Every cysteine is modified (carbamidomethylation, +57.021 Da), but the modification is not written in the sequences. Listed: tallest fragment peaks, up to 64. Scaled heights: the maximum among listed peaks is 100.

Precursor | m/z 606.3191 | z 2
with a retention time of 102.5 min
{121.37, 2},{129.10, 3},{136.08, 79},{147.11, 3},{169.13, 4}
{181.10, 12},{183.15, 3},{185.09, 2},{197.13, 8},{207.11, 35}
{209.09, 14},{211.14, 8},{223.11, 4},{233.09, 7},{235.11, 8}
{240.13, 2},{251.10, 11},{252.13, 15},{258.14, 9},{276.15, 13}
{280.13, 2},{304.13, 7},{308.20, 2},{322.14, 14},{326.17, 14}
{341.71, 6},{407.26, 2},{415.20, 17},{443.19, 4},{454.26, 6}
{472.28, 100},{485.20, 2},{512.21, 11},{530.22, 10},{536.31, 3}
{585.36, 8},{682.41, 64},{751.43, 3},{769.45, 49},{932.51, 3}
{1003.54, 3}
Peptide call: (pyro)-QPAYSPLPVEK (0.99)
PTMs: cyclisation to pyroglutamate on the N-terminus
Molecular formula: C57H86N12O17
Theoretical neutral mass: 1210.6234 Da
Mass error: +0.2 ppm
Bond coverage: 8 of 10
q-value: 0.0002
Protein match: ATP synthase subunit alpha (atpA, B9L7Y5)
Neutral mass: 1210.624 Da
Fragment matches:
129.10: y1-H2O
136.08: immonium Y
147.11: y1
169.13: internal-PV-CO
181.10: a2
183.15: internal-PL-CO
185.09: internal-SP
197.13: internal-PV
207.11: internal-AY-CO
209.09: b2
211.14: internal-PL
223.11: internal-YS-CO
233.09: internal-YS-H2O
235.11: internal-AY
251.10: internal-YS
252.13: a3
258.14: y2-H2O
276.15: y2
280.13: b3
304.13: internal-AYS-H2O
308.20: internal-PLP
322.14: internal-AYS
326.17: internal-PVE
341.71: y6^2
407.26: internal-PLPV
415.20: a4
443.19: b4
454.26: y4-H2O
472.28: y4
512.21: b5-H2O
530.22: b5
536.31: internal-PLPVE
585.36: y5
682.41: y6
751.43: y7-H2O
769.45: y7
932.51: y8
1003.54: y9

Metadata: The sample analysed here came from Nautilia sp. PV-1. The sample: strain: PV-1; material: cells; genome: NZ_CP026530. Digested with trypsin. MS/MS acquired on Q Exactive HF.